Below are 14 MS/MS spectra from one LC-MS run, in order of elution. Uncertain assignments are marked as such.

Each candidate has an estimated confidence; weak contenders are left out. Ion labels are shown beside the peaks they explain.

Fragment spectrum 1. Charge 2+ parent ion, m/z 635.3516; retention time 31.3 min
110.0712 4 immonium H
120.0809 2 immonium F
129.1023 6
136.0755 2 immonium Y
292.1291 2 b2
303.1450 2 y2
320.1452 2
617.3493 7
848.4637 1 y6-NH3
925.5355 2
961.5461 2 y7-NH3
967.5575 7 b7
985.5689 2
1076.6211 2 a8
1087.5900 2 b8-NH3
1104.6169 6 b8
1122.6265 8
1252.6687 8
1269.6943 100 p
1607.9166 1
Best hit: YQIHRIRHF (prob. 90%)
Bond coverage: 3 of 8
Stretches of unproven order: Y1-Q2, I3-R7

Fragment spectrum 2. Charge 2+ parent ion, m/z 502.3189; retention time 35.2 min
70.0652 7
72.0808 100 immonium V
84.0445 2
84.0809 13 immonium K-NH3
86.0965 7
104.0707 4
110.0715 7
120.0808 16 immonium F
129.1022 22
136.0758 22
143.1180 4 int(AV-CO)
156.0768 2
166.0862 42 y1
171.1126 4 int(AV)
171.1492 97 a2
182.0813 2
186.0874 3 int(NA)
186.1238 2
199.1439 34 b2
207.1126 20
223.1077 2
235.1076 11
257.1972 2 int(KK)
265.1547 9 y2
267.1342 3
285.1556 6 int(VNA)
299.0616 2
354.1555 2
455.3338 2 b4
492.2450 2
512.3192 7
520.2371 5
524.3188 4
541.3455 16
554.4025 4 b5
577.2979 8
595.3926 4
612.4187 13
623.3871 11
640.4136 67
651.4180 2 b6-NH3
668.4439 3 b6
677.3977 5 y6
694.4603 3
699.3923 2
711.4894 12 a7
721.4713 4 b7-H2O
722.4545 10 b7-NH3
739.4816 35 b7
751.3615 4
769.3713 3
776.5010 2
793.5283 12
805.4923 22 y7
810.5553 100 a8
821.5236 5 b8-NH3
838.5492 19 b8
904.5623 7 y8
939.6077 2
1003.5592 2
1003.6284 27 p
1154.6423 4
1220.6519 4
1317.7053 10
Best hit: VVKKVNAVF (prob. 99%)
Bond coverage: 8 of 8
Stretches of unproven order: none

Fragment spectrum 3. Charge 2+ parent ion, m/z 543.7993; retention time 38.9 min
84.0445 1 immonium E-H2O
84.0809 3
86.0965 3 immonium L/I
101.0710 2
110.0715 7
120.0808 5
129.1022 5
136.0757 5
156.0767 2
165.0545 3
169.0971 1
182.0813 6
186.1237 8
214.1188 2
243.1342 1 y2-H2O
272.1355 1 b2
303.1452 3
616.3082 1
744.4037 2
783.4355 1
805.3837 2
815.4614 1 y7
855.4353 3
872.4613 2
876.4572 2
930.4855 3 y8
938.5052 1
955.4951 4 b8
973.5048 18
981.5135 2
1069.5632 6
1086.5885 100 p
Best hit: RDLERGVEI (prob. 90%)
Bond coverage: 3 of 8
Stretches of unproven order: L3-E8
Likely also present: NVQKELAHF [z=2] - b2 214.1188, y2 303.1452, y5 616.3082, y6 744.4037, b7 783.4355, y7 872.4613

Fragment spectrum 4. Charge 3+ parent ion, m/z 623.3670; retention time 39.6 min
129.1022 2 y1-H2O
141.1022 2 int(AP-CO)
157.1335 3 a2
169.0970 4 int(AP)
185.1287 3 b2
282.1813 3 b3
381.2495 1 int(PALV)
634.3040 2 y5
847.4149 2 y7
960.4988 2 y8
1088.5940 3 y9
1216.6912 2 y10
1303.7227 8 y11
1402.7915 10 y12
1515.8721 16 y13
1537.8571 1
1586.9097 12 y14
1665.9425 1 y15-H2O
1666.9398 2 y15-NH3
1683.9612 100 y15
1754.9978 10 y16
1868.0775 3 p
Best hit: IAPALVSKKLNVTEQEK (prob. 99%)
Bond coverage: 11 of 16
Stretches of unproven order: N11-V12, T13-K17

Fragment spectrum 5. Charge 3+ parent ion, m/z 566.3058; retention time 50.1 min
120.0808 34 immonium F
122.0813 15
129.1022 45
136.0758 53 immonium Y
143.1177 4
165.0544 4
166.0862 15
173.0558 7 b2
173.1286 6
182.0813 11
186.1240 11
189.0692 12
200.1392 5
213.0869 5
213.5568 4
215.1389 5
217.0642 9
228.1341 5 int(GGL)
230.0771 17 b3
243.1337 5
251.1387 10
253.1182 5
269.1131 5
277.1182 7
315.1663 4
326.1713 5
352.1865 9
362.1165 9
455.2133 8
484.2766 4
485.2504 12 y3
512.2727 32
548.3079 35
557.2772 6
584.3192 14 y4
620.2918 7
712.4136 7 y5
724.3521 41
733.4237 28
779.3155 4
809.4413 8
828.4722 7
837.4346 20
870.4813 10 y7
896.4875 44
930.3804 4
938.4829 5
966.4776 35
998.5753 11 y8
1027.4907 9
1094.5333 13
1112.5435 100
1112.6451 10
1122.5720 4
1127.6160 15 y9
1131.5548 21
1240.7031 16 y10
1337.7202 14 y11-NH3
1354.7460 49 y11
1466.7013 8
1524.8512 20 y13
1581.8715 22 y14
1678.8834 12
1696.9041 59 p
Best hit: DGGLNIEKSAKVYFR (prob. 99%)
Bond coverage: 11 of 14
Stretches of unproven order: S9-A10, Y13-R15
Likely also present: RAFHPDLEF [z=2] - y1 166.0862, b4 512.2727, y5 620.2918, b6 724.3521, b7 837.4346, b8 966.4776

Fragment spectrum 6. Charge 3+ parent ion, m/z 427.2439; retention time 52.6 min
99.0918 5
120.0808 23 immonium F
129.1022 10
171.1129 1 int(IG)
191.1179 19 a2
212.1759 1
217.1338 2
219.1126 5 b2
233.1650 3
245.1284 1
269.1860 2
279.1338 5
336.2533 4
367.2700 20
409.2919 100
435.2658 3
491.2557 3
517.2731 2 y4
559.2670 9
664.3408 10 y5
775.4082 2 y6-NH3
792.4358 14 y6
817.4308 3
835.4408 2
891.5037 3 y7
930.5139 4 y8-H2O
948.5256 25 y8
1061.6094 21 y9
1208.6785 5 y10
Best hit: AFIGVKFRNDL (prob. 99%)
Bond coverage: 7 of 10
Stretches of unproven order: R8-L11

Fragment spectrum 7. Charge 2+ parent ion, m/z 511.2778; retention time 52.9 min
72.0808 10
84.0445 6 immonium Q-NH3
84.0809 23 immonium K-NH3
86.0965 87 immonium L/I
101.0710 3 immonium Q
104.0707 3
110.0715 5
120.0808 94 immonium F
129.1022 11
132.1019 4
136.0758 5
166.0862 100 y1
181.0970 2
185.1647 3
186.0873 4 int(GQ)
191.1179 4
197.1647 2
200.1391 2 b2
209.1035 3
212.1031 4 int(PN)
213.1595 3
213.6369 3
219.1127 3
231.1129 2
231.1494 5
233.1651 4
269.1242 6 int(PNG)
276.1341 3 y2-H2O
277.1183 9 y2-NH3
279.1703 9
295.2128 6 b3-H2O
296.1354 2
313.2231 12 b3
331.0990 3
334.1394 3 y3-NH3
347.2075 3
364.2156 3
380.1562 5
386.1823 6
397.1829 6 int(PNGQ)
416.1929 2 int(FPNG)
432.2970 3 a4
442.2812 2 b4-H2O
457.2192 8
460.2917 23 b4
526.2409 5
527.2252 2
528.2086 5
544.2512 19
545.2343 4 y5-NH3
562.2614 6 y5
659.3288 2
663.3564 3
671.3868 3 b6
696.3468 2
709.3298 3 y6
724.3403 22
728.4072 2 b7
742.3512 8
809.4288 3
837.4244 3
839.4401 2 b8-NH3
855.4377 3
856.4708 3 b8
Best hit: KAIFPNGQF (prob. 99%)
Bond coverage: 6 of 8
Stretches of unproven order: K1-A2, P5-N6

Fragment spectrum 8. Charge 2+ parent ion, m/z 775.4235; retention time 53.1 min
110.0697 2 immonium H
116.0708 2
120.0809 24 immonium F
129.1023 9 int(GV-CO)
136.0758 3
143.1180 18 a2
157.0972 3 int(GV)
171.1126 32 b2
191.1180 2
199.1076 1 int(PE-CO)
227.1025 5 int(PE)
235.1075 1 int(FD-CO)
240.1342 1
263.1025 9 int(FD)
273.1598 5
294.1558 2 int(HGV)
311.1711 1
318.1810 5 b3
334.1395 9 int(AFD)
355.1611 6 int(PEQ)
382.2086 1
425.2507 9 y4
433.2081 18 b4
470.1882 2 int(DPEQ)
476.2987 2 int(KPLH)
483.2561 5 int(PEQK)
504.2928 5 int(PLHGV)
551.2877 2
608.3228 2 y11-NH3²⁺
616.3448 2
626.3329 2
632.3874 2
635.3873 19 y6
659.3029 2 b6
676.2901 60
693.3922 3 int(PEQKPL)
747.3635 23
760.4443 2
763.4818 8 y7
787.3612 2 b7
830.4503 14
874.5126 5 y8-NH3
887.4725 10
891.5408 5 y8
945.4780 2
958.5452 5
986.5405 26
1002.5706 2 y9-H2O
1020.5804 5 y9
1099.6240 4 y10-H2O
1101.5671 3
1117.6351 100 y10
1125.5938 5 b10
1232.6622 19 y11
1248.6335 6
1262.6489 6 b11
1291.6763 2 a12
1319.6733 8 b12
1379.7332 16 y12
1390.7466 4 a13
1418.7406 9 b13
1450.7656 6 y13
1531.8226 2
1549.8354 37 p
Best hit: VAFDPEQKPLHGVL (prob. 99%)
Bond coverage: 12 of 13
Stretches of unproven order: P9-L10

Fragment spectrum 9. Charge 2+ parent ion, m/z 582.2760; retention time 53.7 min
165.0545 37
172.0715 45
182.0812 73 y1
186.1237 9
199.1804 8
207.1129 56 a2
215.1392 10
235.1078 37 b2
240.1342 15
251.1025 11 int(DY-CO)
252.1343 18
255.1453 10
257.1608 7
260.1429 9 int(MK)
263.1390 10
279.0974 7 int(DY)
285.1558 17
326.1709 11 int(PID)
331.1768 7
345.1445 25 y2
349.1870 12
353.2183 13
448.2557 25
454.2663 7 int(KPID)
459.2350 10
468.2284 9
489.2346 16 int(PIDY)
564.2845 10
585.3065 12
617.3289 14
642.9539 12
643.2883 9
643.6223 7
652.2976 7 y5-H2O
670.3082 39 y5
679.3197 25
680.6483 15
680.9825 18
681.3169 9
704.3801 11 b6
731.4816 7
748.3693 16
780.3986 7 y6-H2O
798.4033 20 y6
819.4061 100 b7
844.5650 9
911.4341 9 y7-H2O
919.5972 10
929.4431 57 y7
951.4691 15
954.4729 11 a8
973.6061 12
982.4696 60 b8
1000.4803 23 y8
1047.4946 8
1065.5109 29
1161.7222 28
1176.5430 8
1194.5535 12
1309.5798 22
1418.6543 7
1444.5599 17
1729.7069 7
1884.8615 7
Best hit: YAMKPIDYY (prob. 99%)
Bond coverage: 7 of 8
Stretches of unproven order: P5-I6

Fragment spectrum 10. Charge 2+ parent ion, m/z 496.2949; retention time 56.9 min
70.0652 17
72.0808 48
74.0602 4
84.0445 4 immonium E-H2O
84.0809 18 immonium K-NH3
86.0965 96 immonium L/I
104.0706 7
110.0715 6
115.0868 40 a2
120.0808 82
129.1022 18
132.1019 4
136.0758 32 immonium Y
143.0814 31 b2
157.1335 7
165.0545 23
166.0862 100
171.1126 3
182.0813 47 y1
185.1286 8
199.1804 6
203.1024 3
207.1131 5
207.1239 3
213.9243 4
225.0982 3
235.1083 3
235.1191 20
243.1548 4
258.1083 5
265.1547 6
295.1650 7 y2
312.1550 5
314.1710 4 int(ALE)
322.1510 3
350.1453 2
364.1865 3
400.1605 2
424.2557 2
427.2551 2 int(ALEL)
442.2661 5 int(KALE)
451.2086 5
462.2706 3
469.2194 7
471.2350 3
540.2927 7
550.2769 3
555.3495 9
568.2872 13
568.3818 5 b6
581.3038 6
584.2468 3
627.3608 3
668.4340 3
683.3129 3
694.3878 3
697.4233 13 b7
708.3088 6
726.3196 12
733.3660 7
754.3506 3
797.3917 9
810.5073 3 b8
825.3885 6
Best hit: AAIKALELY (prob. 80%); else SLQILAALY (prob. 10%)
More than one sequence is compatible with the scan.

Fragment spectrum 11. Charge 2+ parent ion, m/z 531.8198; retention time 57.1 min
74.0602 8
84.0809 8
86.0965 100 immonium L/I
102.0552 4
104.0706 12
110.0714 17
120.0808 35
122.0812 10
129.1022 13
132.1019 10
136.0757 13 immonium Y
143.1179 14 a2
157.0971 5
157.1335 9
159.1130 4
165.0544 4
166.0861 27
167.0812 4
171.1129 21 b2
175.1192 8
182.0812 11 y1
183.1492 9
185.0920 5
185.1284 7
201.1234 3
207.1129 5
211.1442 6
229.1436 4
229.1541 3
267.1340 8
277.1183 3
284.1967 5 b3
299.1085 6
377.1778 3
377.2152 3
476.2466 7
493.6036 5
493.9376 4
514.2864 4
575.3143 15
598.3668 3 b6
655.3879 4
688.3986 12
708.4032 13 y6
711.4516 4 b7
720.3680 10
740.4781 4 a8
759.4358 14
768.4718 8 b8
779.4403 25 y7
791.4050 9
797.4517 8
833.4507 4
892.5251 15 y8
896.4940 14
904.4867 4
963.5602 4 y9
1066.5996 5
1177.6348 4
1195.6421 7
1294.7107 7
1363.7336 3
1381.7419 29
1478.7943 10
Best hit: VAIASRLGLY (prob. 99%)
Bond coverage: 8 of 9
Stretches of unproven order: S5-R6
Likely also present: LPSVEGLHAIVVSDR [z=3] - y1 175.1192, b2 211.1442, y3 377.1778, y4 476.2466, y5 575.3143, y6 688.3986, y7 759.4358, b8 833.4507, y8 896.4940, b9 904.4867, y10 1066.5996, y11 1195.6421, y12 1294.7107, y13 1381.7419, y14 1478.7943

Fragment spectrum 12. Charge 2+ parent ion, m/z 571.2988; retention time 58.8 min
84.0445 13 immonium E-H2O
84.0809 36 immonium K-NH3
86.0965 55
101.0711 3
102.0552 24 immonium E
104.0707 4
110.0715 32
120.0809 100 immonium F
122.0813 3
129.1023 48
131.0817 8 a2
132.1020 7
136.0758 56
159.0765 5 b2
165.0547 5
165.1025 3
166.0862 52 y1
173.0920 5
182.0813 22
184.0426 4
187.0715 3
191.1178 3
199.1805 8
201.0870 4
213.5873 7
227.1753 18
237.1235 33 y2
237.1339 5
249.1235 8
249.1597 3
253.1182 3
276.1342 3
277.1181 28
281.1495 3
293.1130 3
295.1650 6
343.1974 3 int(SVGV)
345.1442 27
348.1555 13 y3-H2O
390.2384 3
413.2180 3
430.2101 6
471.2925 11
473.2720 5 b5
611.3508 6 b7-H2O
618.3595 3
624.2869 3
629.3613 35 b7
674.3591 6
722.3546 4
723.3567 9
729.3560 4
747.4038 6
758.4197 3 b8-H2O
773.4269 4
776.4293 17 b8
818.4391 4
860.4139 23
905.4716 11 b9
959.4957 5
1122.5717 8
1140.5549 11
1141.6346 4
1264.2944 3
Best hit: SAKSVGVFEAF (prob. 99%)
Bond coverage: 6 of 10
Stretches of unproven order: S1-A2, K3-V5, G6-V7

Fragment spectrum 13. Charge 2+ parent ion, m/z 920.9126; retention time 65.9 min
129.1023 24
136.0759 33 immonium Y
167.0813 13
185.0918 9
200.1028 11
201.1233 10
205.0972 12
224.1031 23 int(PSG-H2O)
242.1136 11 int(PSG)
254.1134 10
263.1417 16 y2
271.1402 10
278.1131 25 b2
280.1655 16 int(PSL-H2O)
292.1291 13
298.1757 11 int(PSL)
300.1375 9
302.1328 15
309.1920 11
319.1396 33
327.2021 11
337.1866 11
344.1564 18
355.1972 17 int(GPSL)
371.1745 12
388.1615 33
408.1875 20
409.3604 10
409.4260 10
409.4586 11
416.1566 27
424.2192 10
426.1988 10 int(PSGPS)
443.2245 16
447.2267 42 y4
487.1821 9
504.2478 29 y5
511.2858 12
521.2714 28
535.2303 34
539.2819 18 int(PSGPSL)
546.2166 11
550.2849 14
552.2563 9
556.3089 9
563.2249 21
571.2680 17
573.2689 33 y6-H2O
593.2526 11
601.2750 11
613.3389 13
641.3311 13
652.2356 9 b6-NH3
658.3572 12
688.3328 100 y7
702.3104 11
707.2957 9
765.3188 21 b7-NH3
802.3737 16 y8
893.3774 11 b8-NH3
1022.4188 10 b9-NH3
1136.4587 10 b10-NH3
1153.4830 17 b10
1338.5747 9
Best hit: YNYGGNLQENPSGPSLM (prob. 90%)
Bond coverage: 6 of 16
Stretches of unproven order: Y1-N2, Y3-E9, P11-S12, P14-S15, L16-M17

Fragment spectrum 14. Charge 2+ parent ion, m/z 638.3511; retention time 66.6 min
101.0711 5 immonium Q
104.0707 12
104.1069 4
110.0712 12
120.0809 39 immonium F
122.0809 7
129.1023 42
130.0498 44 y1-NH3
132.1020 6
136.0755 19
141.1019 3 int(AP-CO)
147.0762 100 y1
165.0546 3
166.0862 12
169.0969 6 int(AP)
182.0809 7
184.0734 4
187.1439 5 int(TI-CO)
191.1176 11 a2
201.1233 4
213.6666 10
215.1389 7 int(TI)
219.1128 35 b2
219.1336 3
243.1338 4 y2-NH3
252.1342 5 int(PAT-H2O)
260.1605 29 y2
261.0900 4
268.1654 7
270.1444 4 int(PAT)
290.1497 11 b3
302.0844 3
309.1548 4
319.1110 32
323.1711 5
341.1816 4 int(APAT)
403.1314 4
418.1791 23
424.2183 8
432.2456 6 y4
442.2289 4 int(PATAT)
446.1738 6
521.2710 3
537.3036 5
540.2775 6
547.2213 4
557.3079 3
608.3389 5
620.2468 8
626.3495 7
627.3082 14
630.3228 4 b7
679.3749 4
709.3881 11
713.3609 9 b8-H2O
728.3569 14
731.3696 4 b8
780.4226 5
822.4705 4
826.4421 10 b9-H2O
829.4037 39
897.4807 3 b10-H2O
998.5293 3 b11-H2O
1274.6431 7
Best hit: FAAPATATIATLQ (prob. 99%)
Bond coverage: 7 of 12
Stretches of unproven order: F1-A2, P4-A7, A10-T11

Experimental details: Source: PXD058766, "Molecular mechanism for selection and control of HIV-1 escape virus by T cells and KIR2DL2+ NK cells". The study covers Homo sapiens and Human immunodeficiency virus 1. The study examines how HLA-C*12:02-restricted CD8+ T cells select an HIV-1 Pol escape mutant (PolV472A) and how KIR2DL2+ NK cells recognise cells infected with it. HLA class I immunopeptidomes were profiled from CD4.221-C*12:02 cells infected with wild-type NL4-3 or the PolV472A mutant virus, each sample split into odd and even HPLC fraction pools. The sample: strain: CD4.221-C*12:02; material: B lymphoblastoid cells; treatment: HIV-1 NL4-3 PolV472A infection; genotype: virus Pol V472A mutant; time: 3 days post infection; extract: HLA class I peptides (W6/32 immunoprecipitation); fraction: odd fraction pool. Which protease was used? None; the peptides were measured undigested. The measurements were made on Q Exactive HF.